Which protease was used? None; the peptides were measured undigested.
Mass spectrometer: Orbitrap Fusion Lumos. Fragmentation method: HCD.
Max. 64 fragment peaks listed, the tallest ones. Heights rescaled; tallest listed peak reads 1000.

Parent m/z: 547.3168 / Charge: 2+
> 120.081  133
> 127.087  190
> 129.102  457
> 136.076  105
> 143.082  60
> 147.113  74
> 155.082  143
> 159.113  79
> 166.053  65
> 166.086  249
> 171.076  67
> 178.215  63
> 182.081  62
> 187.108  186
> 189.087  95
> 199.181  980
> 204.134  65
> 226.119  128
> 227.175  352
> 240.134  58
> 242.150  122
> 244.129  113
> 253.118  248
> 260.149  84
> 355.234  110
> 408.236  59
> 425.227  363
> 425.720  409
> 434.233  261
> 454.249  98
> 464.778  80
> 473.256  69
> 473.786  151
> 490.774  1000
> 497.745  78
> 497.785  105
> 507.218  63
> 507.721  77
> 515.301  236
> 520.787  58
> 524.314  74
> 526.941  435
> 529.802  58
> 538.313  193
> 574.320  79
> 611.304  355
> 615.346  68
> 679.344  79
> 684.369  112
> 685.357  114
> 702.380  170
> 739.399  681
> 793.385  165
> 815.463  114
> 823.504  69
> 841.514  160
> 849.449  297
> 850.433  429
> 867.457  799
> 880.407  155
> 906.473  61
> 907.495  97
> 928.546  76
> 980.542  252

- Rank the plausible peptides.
  1) ILQKKETSF	0.99

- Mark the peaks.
  490.774 -> y8(2+); 199.181 -> a2; 867.457 -> y7; 739.399 -> y6; 850.433 -> y7-NH3; 425.720 -> y7-NH3(2+); 425.227 -> y7-H2O(2+); 611.304 -> y5; 227.175 -> b2; 849.449 -> y7-H2O; 434.233 -> y7(2+); 980.542 -> y8; 166.086 -> y1; 253.118 -> y2; 538.313 -> precursor-H2O(2+); 841.514 -> b7; 120.081 -> imm. F; 242.150 -> LQ internal; 355.234 -> b3; 189.087 -> TS internal; 464.778 -> b8(2+); 928.546 -> b8; 823.504 -> b7-H2O; 171.076 -> TS-H2O internal

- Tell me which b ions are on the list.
  b2, b3, b7 and b8.

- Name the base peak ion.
  m/z 490.774 is assigned as y8(2+), that is, the last 8 residues (LQKKETSF), charge 2+.

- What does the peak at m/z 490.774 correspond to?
  m/z 490.774 = y8(2+); the last 8 residues (LQKKETSF), charge 2+.